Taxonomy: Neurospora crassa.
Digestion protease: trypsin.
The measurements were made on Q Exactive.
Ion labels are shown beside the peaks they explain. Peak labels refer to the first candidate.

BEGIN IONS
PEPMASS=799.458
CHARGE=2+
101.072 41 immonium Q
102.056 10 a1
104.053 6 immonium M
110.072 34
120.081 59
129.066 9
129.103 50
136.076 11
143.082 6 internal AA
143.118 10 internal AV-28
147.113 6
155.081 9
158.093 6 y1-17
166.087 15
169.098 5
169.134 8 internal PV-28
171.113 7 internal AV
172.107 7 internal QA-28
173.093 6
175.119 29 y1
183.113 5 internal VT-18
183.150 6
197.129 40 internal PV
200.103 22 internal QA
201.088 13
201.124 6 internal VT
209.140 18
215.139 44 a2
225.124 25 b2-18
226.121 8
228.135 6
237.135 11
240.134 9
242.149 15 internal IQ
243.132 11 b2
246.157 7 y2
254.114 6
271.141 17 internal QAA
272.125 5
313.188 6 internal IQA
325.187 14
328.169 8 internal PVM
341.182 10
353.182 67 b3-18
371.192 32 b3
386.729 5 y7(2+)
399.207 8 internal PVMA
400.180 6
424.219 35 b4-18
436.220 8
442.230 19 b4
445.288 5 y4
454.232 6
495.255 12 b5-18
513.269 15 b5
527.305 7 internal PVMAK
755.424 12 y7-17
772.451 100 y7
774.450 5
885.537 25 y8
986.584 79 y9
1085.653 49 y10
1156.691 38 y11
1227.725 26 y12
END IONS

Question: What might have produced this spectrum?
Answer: EIQAAVTIPVMAKAR
Estimated confidence: 99%

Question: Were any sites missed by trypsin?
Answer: It contains 1, located after K13.

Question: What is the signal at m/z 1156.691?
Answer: The peak at m/z 1156.691 belongs to y11, i.e. the last 11 residues (AVTIPVMAKAR), charge 1+.

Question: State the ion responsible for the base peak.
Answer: m/z 772.451 is identified as y7, representing the last 7 residues (PVMAKAR), charge 1+.